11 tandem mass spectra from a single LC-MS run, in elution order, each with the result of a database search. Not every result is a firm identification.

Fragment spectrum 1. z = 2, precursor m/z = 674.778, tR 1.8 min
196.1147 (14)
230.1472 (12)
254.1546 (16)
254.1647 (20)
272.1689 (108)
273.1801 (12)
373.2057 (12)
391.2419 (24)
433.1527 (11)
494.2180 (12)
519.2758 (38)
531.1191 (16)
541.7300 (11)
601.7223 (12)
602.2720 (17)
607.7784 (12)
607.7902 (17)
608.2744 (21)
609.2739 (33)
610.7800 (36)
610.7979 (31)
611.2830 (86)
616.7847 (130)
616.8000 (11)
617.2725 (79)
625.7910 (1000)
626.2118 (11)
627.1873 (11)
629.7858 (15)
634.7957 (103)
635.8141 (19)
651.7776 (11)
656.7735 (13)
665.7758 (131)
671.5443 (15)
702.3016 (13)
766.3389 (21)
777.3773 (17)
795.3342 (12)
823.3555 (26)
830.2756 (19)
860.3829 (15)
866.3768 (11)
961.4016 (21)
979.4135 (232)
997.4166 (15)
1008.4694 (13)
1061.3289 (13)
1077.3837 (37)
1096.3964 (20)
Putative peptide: RPHQSC(cam)GSS(ph)PR
Est. probability: 0.85
Lower-ranked matches: RPHQSC(cam)GS(ph)SPR, probability 0.10
Modified residues: carbamidomethylation on C6 and phosphorylation on S9; Calculated mass: 1347.5503 Da; Bonds covered: 5 of 10; Protein match: Protein NLRC5 (NLRC5, Q86WI3); Order not fixed by the main ion series: R1-P2, H3-Q4, S5-C6, S8-S9, P10-R11
Interpreted peaks, assuming the first: 625.7910: p-H3PO4^2+, 979.4135: b9-H3PO4, 665.7758: p-H2O^2+, 272.1689: y2, 519.2758: b4, 1077.3837: b9, 823.3555: b7, 766.3389: b6, 254.1647: b2, 830.2756: y7, 997.4166: y9-H3PO4, 373.2057: b3-H2O

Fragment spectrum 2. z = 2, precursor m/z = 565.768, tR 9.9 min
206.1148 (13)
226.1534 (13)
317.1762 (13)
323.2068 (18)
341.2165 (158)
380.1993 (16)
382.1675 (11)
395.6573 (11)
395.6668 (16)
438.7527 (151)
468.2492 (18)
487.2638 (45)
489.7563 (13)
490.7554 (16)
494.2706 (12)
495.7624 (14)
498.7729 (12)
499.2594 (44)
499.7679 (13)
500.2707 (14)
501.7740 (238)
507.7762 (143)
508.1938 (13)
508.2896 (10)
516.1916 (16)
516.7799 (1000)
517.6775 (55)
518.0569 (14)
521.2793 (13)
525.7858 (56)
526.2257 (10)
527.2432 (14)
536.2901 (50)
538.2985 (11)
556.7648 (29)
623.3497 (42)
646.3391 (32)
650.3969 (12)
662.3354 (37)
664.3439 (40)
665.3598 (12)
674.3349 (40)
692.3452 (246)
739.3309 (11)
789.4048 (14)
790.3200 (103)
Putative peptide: SS(ph)PRPGQPPK
Est. probability: 0.75
Lower-ranked matches: S(ph)SPRPGQPPK, probability 0.15
Protein match: Claudin-2 (CLDN2, P57739)
Interpreted peaks, assuming the first: 516.7799: p-H3PO4^2+, 692.3452: b7-H3PO4, 341.2165: y3, 438.7527: y8^2+, 790.3200: b7, 536.2901: int PRPGQ, 623.3497: y6, 556.7648: p-H2O^2+, 323.2068: y3-H2O, 395.6668: b7^2+, 789.4048: b8-H3PO4, 508.1938: b4, 226.1534: y2-H2O

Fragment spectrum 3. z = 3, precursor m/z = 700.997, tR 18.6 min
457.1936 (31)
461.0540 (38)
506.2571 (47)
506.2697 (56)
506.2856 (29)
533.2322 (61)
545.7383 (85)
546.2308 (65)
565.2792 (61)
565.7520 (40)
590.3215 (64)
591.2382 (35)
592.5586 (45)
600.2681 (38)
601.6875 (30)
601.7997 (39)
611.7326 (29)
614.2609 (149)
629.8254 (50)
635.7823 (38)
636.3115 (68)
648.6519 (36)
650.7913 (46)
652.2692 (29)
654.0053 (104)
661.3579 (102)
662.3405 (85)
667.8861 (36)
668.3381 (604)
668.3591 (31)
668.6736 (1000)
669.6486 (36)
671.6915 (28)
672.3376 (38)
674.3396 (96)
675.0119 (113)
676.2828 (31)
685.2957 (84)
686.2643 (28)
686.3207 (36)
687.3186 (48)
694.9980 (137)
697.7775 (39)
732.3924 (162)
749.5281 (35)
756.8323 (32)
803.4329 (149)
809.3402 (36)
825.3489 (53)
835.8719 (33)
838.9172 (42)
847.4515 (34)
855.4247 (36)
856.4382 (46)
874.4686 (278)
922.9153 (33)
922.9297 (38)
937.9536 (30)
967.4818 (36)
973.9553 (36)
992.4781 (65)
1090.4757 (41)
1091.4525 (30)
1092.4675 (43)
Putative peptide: RTS(ph)LGTEQHHAAAAASVASR
Est. probability: 0.65
Lower-ranked matches: RT(ph)SLGTEQHHAAAAASVASR, probability 0.15; RTSLGT(ph)EQHHAAAAASVASR, probability 0.05
Protein match: Prostaglandin E2 receptor EP4 subtype (PTGER4, P35408)
Interpreted peaks, assuming the first: 668.6736: p-H3PO4^3+ isotope, 668.3381: p-H3PO4^3+, 874.4686: y10, 732.3924: y8, 614.2609: b10^2+, 803.4329: y9, 694.9980: p-H2O^3+, 661.3579: y7, 545.7383: b9^2+, 685.2957: b12^2+, 636.3115: b12-H3PO4^2+, 992.4781: b9-H3PO4, 590.3215: y6, 565.2792: b10-H3PO4^2+, 506.2697: y11^2+, 825.3489: b7, 629.8254: y13-H2O^2+, 838.9172: y17^2+, 1090.4757: b9, 855.4247: b8-H3PO4, 676.2828: b12-H2O^2+

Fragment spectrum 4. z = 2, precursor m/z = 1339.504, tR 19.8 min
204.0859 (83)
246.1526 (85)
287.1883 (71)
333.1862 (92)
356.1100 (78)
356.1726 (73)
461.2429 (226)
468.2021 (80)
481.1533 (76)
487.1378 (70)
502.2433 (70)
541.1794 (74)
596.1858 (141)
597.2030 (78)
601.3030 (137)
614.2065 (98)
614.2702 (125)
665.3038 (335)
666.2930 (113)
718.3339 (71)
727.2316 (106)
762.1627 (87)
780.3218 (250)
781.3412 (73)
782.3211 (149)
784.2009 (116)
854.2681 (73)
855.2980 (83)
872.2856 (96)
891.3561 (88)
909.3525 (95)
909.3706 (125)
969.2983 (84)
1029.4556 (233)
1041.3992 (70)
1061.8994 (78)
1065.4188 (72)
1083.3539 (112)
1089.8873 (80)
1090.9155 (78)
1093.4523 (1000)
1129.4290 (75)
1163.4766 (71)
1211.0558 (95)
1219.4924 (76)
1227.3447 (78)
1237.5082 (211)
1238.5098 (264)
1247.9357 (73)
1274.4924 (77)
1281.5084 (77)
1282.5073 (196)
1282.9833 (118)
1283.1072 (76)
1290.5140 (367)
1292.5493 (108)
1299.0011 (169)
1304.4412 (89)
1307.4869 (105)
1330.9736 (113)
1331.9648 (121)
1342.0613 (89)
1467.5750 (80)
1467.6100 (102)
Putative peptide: LQEEGGGS(ph)DEEETGSPSEDGM(ox)QSAR
Est. probability: 0.70
Lower-ranked matches: LQEEGGGSDEEET(ph)GSPSEDGM(ox)QSAR, probability 0.20; LQEEGGGSDEEETGS(ph)PSEDGM(ox)QSAR, probability 0.10
Protein match: Periodic tryptophan protein 1 homolog (PWP1, Q13610)
Interpreted peaks, assuming the first: 1093.4523: y10, 1290.5140: p-H3PO4^2+, 665.3038: y6, 1238.5098: y12 isotope, 780.3218: y7, 1029.4556: y10-CH4SO, 461.2429: y4, 1237.5082: y12, 601.3030: y6-CH4SO, 614.2702: b6, 909.3706: y8, 1282.9833: y24^2+, 1330.9736: p-NH3^2+, 1467.6100: y14, 333.1862: y3, 891.3561: y8-H2O, 246.1526: y2, 1089.8873: y21^2+, 1219.4924: y12-H2O, 1163.4766: y11-NH3

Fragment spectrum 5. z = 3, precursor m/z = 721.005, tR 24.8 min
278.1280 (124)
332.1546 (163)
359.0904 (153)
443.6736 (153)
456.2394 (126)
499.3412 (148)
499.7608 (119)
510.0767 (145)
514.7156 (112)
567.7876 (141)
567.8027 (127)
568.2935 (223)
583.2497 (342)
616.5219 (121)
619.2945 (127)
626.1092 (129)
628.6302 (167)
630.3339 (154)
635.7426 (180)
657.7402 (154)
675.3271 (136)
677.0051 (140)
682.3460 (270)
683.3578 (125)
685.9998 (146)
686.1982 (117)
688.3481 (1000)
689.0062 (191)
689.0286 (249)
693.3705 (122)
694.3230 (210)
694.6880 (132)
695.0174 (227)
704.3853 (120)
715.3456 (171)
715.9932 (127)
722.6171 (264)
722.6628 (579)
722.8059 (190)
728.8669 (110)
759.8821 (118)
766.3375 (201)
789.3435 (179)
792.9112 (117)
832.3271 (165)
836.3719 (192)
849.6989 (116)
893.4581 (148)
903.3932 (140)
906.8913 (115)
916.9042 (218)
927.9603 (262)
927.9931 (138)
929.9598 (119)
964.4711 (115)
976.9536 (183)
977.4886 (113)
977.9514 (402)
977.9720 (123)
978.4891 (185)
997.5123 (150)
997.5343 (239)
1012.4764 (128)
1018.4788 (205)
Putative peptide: HAS(ph)GGSTVHIHPQAAPVVC(cam)R
Est. probability: 0.60
Lower-ranked matches: HASGGS(ph)TVHIHPQAAPVVC(cam)R, probability 0.25
Protein match: E3 ubiquitin-protein ligase HUWE1 (HUWE1, Q7Z6Z7)
Interpreted peaks, assuming the first: 688.3481: p-H3PO4^3+, 927.9603: y18-H3PO4^2+, 766.3375: b15^2+, 976.9536: y18^2+, 630.3339: y5, 997.5123: y9, 893.4581: y17^2+, 567.7876: y10^2+, 1012.4764: y19^2+, 278.1280: b3-H3PO4, 792.9112: y14^2+

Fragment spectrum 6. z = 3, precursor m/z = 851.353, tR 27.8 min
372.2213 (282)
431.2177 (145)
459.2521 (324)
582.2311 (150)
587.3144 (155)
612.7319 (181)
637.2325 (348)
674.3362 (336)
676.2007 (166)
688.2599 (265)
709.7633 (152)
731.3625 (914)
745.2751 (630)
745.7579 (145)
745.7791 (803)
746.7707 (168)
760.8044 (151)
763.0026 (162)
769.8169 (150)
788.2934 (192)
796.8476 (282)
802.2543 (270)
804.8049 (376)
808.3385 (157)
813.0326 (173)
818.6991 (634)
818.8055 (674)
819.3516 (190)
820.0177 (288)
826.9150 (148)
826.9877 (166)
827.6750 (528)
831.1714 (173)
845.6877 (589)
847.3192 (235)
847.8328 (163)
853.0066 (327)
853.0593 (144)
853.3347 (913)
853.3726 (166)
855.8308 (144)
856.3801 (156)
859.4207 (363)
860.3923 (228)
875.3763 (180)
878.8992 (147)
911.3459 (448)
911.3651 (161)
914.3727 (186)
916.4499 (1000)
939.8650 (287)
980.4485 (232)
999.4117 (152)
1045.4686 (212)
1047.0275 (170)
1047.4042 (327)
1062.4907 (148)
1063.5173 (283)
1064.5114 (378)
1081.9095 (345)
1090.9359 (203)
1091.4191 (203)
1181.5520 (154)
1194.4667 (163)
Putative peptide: APS(ph)EEELHGDQTDFGQGSQSPQK
Est. probability: 0.70
Lower-ranked matches: APSEEELHGDQT(ph)DFGQGSQSPQK, probability 0.20
Protein match: Protein phosphatase Slingshot homolog 3 (SSH3, Q8TE77)
Interpreted peaks, assuming the first: 916.4499: y9, 731.3625: y7, 745.7791: b13^2+ isotope, 818.8055: b14^2+, 818.6991: p-H3PO4^3+, 745.2751: b13^2+, 845.6877: p-NH3^3+, 827.6750: y22^3+, 911.3459: b16^2+, 859.4207: y8, 637.2325: b11^2+, 1081.9095: b20-H2O^2+, 674.3362: y6, 1047.4042: b19^2+, 459.2521: y4, 939.8650: b17^2+, 1063.5173: y10, 372.2213: y3, 847.3192: b15^2+, 1090.9359: b20^2+, 875.3763: b8-H3PO4, 1194.4667: b22-H2O^2+, 587.3144: y5, 769.8169: b14-H3PO4^2+

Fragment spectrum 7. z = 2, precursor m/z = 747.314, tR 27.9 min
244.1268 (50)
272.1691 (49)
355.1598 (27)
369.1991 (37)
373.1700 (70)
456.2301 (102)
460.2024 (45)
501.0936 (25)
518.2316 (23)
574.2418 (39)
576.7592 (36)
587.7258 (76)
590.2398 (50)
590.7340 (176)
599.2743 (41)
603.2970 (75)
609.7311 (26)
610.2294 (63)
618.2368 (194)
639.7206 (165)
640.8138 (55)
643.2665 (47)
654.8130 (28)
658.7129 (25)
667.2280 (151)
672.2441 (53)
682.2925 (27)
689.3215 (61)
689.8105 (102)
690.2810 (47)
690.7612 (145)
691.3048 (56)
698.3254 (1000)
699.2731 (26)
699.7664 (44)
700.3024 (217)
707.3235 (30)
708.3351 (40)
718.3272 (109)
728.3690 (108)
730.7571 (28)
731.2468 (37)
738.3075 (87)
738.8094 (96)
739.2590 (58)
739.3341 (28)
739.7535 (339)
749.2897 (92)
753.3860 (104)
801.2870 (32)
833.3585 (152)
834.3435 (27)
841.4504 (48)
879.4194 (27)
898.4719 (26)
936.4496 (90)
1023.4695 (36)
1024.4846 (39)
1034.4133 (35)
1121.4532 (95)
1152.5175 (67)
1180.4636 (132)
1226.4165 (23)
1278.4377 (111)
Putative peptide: DKESGGS(ph)GSSLFSR
Est. probability: 0.80
Lower-ranked matches: DKESGGSGSS(ph)LFSR, probability 0.10; DKESGGSGS(ph)SLFSR, probability 0.05
Protein match: Monocarboxylate transporter 10 (SLC16A10, Q8TF71)
Interpreted peaks, assuming the first: 698.3254: p-H3PO4^2+, 753.3860: y7, 689.8105: y13^2+, 738.8094: p-NH3^2+, 1121.4532: y11, 936.4496: y10-H3PO4, 738.3075: p-H2O^2+, 373.1700: b3, 1152.5175: y12-H3PO4, 640.8138: y13-H3PO4^2+, 244.1268: b2, 643.2665: b7-H3PO4, 460.2024: b4, 574.2418: b6, 1023.4695: y11-H3PO4, 576.7592: y12-H3PO4^2+, 1034.4133: y10, 879.4194: y9-H3PO4, 355.1598: b3-H2O

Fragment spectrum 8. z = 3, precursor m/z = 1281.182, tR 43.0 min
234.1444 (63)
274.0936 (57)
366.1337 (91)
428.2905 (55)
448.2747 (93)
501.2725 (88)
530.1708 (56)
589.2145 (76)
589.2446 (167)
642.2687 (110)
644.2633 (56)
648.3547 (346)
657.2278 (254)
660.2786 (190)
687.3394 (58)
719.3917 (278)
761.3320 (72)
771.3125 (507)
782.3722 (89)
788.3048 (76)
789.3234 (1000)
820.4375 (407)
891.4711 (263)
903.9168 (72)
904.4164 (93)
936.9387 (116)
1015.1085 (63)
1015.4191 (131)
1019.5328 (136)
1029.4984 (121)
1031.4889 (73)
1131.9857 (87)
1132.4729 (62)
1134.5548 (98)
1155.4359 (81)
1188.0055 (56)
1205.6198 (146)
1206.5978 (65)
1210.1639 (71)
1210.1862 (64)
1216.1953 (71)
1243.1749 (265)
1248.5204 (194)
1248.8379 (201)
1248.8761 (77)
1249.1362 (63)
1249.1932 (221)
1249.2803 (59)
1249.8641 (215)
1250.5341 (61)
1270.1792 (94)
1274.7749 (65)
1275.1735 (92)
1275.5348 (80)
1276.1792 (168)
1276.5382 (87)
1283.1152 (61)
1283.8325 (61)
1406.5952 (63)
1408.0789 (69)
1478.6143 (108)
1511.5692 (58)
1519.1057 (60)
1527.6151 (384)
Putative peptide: SLQDDTEPENGS(ph)DIS(ph)SAENEQTEADQATAAETLSK
Est. probability: 0.25
Lower-ranked matches: SLQDDTEPENGS(ph)DISS(ph)AENEQTEADQATAAETLSK, probability 0.20; SLQDDTEPENGSDIS(ph)S(ph)AENEQTEADQATAAETLSK, probability 0.20; SLQDDTEPENGS(ph)DISSAENEQT(ph)EADQATAAETLSK, probability 0.10
Interpreted peaks, assuming the first: 789.3234: b7, 771.3125: b7-H2O, 820.4375: y8, 648.3547: y6, 719.3917: y7, 891.4711: y9, 1248.5204: p-H3PO4^3+, 660.2786: b6, 1019.5328: y10, 1015.4191: b9, 642.2687: b6-H2O, 1134.5548: y11, 904.4164: y17^2+ isotope, 448.2747: y4, 1275.1735: p-H2O^3+, 782.3722: y15^2+, 903.9168: y17^2+, 761.3320: a7, 234.1444: y2

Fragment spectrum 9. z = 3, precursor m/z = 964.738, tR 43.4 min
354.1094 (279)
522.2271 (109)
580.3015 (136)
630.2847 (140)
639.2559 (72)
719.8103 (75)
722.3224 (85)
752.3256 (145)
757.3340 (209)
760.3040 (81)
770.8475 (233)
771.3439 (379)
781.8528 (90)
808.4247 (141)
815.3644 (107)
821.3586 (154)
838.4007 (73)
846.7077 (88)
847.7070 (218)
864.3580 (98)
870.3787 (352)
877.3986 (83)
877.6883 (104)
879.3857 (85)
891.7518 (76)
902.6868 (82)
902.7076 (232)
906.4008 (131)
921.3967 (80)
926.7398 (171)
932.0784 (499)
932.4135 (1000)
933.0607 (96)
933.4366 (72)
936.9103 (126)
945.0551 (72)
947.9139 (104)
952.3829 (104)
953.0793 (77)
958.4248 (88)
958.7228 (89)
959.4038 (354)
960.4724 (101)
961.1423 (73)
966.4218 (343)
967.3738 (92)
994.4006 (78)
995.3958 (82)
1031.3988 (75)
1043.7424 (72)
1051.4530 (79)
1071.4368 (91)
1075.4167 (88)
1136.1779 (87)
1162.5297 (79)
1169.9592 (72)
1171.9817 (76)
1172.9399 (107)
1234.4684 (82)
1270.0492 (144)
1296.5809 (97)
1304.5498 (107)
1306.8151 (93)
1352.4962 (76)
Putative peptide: SVS(ph)PVQDLDDDTPPSPAHSDMPYDAR
Est. probability: 0.50
Lower-ranked matches: S(ph)VSPVQDLDDDTPPSPAHSDMPYDAR, probability 0.35
Protein match: Forkhead box protein N3 (FOXN3, O00409)
Interpreted peaks, assuming the first: 932.4135: p-H3PO4^3+ isotope, 932.0784: p-H3PO4^3+, 771.3439: y14^2+ isotope, 870.3787: y16-NH3^2+, 354.1094: b3, 770.8475: y14^2+, 902.7076: y24^3+, 821.3586: y15^2+, 752.3256: y6, 1270.0492: y23^2+, 808.4247: b8-H3PO4, 630.2847: y11^2+, 580.3015: b6-H3PO4, 906.4008: b8, 1304.5498: y24-H3PO4^2+, 958.7228: p-H2O^3+, 722.3224: y13^2+, 1234.4684: b11-NH3, 1171.9817: y21^2+, 639.2559: int PAHSDM

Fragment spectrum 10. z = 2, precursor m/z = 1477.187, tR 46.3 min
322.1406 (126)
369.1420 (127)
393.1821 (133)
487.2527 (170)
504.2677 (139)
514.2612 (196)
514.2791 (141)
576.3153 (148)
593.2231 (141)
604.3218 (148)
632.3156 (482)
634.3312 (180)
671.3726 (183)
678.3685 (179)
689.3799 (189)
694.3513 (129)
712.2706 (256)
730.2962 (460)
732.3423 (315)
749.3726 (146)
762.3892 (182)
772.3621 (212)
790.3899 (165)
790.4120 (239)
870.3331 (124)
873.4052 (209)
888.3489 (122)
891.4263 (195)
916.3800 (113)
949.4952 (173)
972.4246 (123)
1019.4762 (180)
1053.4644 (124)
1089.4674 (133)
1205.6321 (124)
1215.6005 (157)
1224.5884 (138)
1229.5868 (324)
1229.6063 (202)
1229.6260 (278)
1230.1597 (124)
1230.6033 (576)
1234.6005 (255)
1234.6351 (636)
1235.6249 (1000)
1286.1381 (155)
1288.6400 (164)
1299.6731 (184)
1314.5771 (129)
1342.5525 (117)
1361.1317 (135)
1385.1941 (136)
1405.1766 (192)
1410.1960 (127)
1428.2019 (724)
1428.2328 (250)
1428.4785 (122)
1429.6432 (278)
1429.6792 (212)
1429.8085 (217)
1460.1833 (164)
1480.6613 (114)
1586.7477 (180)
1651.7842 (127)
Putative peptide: S(ph)QSLPHSATVTLGGTSDPSTLSSSALSER
Est. probability: 0.80
Lower-ranked matches: SQS(ph)LPHSATVTLGGTSDPSTLSSSALSER, probability 0.05
Protein match: TBC1 domain family member 22A (TBC1D22A, Q8WUA7)
Interpreted peaks, assuming the first: 1428.2019: p-H3PO4^2+, 1234.6351: y12, 632.3156: b6-H3PO4, 730.2962: b6, 732.3423: y7-NH3, 712.2706: b6-H2O, 1229.6063: y25^2+, 891.4263: b9-H3PO4, 1586.7477: b16-H2O, 949.4952: y9, 487.2527: y4-NH3, 790.3899: b8-H3PO4, 1286.1381: y26^2+, 749.3726: y7, 593.2231: b5, 504.2677: y4, 1385.1941: y28-NH3^2+, 1651.7842: y17, 888.3489: b8

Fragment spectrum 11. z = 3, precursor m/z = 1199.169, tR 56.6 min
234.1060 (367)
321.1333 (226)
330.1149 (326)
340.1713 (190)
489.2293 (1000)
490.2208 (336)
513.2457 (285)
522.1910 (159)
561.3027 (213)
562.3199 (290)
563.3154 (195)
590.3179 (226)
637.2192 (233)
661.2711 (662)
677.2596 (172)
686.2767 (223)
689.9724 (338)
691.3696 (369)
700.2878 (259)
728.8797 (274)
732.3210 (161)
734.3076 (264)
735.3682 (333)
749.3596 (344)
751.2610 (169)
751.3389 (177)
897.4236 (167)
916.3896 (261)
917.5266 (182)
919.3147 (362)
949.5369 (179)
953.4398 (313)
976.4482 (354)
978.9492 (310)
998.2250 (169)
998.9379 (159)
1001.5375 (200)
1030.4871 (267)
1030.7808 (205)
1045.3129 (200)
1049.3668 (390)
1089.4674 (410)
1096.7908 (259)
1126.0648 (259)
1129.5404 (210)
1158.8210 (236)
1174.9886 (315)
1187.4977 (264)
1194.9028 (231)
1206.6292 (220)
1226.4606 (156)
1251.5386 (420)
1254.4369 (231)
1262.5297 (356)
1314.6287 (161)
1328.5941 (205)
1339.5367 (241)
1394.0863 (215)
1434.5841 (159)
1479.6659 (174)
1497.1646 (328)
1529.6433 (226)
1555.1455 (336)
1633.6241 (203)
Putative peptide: LITSFLELHC(cam)LES(ph)PTELS(ph)QSSDSEAGDPASQS
Est. probability: 0.15
Lower-ranked matches: LITSFLELHC(cam)LES(ph)PTELSQSS(ph)DSEAGDPASQS, probability 0.15; LITSFLELHC(cam)LES(ph)PTELSQS(ph)SDSEAGDPASQS, probability 0.15; LITSFLELHC(cam)LES(ph)PTELSQSSDS(ph)EAGDPASQS, probability 0.10
Interpreted peaks, assuming the first: 489.2293: y5, 661.2711: y7, 234.1060: y2, 562.3199: b5, 728.8797: b12^2+, 321.1333: y3, 917.5266: b8, 732.3210: y8, 1434.5841: y15-H3PO4

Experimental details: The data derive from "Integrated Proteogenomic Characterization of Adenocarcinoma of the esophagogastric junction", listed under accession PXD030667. Sample organism: Homo sapiens. For digestion, trypsin was used. Spectra were acquired on autoflex.